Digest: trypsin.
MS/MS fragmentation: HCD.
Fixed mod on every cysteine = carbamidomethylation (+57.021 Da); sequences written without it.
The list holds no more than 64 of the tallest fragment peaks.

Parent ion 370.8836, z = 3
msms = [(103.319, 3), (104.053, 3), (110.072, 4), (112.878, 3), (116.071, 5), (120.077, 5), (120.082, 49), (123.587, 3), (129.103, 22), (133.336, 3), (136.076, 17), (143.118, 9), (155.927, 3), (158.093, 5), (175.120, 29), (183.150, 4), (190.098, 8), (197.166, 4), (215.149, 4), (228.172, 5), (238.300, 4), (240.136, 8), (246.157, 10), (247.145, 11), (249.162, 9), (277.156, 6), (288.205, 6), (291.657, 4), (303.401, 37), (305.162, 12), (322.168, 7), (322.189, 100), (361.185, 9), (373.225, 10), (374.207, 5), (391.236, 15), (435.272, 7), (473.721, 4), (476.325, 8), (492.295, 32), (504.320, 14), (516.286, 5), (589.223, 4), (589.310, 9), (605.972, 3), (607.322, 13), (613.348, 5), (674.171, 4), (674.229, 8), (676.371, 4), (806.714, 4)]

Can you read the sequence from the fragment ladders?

The precursor ion (m/z 370.8836, charge 3+) has a neutral mass of 1109.629 Da.

Stepping through the y ions from the C-terminus, beginning from water plus a proton (19.018):
y1 175.120: +156.102 = R
y2 322.189: +147.069 = F
y3 435.272: +113.083 = L/I
y4 492.295: +57.023 = G
y5 607.322: +115.027 = D
From the last y ion up to MH+: 503.31 = a stretch that the mass alone does not identify

b series, N-terminal residue first, counted from a proton (1.007):
b2 228.172: +227.165 = a gap (could be K + V, in either order)
b3 391.236: +163.064 = Y
b4 504.320: +113.084 = L/I
b6 676.371: +172.051 = a gap (could be D + G, in either order)
Step from the final b ion to the whole peptide (MH+ - H2O): 416.25 = a stretch that the mass alone does not identify

What the steps support is [227.165]YLDGLFR; they leave the rest open. Any L could be I.

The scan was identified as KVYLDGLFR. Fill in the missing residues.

227.165 Da is KV, whose residues add up to 227.163.
The peptide's calculated mass is 1109.623 Da.

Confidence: secure
Identified fragments: imm. F = 120.082; imm. Y = 136.076; y1-NH3 = 158.093; y1 = 175.120; b2 = 228.172; int YL-CO = 249.162; int YL = 277.156; y2-NH3 = 305.162; y2 = 322.189; b3-H2O = 373.225; b3-NH3 = 374.207; b3 = 391.236; y3 = 435.272; a4 = 476.325; y4 = 492.295; b4 = 504.320; y5-H2O = 589.310; y5 = 607.322; b6 = 676.371